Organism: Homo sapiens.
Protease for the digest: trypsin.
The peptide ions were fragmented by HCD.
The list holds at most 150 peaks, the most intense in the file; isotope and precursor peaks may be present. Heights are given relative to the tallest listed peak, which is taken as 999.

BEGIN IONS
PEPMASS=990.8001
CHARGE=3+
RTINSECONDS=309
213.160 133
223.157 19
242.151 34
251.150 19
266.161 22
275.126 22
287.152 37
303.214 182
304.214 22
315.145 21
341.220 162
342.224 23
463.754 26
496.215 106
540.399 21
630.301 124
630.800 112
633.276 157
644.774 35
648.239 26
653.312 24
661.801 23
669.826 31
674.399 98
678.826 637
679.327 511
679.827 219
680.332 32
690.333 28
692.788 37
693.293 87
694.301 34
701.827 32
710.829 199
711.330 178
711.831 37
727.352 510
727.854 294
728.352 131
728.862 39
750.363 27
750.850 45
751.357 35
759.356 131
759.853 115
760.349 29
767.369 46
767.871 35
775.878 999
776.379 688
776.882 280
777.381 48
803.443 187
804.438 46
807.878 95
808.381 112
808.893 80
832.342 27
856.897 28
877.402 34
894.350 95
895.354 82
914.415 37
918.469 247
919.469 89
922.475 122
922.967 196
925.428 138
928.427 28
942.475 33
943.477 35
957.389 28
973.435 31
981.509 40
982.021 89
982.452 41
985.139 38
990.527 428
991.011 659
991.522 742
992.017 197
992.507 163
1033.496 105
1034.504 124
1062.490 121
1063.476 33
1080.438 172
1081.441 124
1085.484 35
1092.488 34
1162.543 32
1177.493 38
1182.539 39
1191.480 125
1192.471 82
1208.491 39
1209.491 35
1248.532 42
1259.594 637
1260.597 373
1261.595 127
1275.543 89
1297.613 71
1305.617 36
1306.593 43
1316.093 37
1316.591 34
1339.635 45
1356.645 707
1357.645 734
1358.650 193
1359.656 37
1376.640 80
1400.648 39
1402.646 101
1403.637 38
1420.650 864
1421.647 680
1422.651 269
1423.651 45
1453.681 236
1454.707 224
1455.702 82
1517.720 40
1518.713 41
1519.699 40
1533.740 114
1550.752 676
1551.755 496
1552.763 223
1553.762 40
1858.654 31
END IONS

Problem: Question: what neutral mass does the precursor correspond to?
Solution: It is 2969.378 Da, since (m/z − 1.00728) × 3 gives that value.

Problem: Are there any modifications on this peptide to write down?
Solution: Yes, namely carbamidomethylation on C5.

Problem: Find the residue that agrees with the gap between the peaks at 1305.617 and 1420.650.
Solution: The match is aspartate (D): gap 115.033, residue mass 115.027.

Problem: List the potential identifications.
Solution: VIQWC[+57.0215]THHKDDPPPPEDDENKEKR (0.99)

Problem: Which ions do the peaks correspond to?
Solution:
y2	303.214
y5	674.399
y6	803.443
y7	918.469
y8	1033.496
y9	1162.543
y10	1259.594
y10^2	630.301
y11	1356.645
y11^2	678.826
y12	1453.681
y12^2	727.352
y13	1550.752
y13^2	775.878
y21^3	877.402
b2	213.160
b3	341.220
b7	925.428
b8	1062.490
b10	1305.617
b10^2	653.312
b11	1420.650
b11^2	710.829
b12	1517.720
b12^2	759.356
b13^2	807.878
y11-17	1339.635
y11-18^2	669.826
y13-17	1533.740
y13-17^2	767.369
y21-18^2	1306.593
b11-18	1402.646
b11-18^2	701.827
b12-17^2	750.850
a8	1034.504
parent-17^3	985.139
int. IQ	242.151
int. HK	266.161
int. HH	275.126
int. QW-28	287.152
int. QW	315.145
int. HKDD	496.215
y2 M+1	304.214
b3 M+1	342.224
y10^2 M+1	630.800
y11^2 M+1	679.327
y11^2 M+2	679.827
y11^2 M+3	680.332
b11^2 M+1	711.330
b11^2 M+2	711.831
y12^2 M+1	727.854
y12^2 M+2	728.352
b12-17^2 M+1	751.357
b12^2 M+1	759.853
b12^2 M+2	760.349
y13-17^2 M+1	767.871
y13^2 M+1	776.379
y13^2 M+2	776.882
y13^2 M+3	777.381
b13^2 M+1	808.381
y7 M+1	919.469
y10 M+1	1260.597
y10 M+2	1261.595
y11 M+1	1357.645
y11 M+2	1358.650
y11 M+3	1359.656
b11 M+1	1421.647
b11 M+2	1422.651
b11 M+3	1423.651
b12 M+1	1518.713
y13 M+1	1551.755
y13 M+2	1552.763
y13 M+3	1553.762